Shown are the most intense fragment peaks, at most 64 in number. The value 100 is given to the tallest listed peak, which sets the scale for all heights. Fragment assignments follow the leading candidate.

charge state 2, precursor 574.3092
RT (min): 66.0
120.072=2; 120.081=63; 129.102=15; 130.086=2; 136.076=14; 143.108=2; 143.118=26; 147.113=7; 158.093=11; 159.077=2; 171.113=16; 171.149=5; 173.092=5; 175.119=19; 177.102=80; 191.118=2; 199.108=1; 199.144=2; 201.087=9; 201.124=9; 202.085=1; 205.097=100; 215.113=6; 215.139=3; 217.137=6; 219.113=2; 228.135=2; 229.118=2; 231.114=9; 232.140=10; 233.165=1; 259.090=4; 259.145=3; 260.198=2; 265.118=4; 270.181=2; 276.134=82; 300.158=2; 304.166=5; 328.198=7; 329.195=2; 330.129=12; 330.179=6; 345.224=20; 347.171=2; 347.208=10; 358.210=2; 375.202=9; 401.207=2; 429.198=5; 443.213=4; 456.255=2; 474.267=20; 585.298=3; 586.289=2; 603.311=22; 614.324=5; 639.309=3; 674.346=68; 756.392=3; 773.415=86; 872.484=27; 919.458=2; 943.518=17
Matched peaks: 175.119 y1 +R; 232.140 y2 +G; 345.224 y3 +L; 603.311 y5 +EE; 773.415 y7 +VA; 872.484 y8 +V; 943.518 y9 +A; 205.097 b2 +GF; 276.134 b3 +A; 375.202 b4 +V; 474.267 b5 +V; 674.346 b7 +AE; 158.093 y1-NH3; 215.113 y2-NH3; 328.198 y3-NH3; 585.298 y5-H2O; 756.392 y7-NH3; 456.255 b5-H2O; 177.102 a2; 347.208 a4; 143.118 internal AV-CO; 171.113 internal AV; 171.149 internal VV-CO; 173.092 internal AE-CO; 191.118 internal FA-CO; 199.144 internal VV; 201.087 internal AE; 219.113 internal FA; 259.090 internal EE; 270.181 internal AVV; 300.158 internal VAE; 330.129 internal AEE; 429.198 internal VAEE; 443.213 internal AEEL; 120.081 immonium F
Top hit: GFAVVAEELGR
ID confidence: 99%
Elemental formula: C51H82N14O16
Calculated monoisotopic mass: 1146.6033 Da
Precursor mass error: +0.5 ppm
Intensity explained: 87%
Bond coverage: 9 of 10
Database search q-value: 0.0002
From protein: Methyl-accepting chemotaxis domain protein (TDE_0169, Q73RC1)
Taxon: Treponema denticola
Precursor neutral mass: 1146.604 Da
Stretches of unproven order: G1-F2

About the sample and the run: The origin of the sample is Treponema denticola ATCC 35405. Digestion protease: trypsin. Instrument for these spectra: Q Exactive.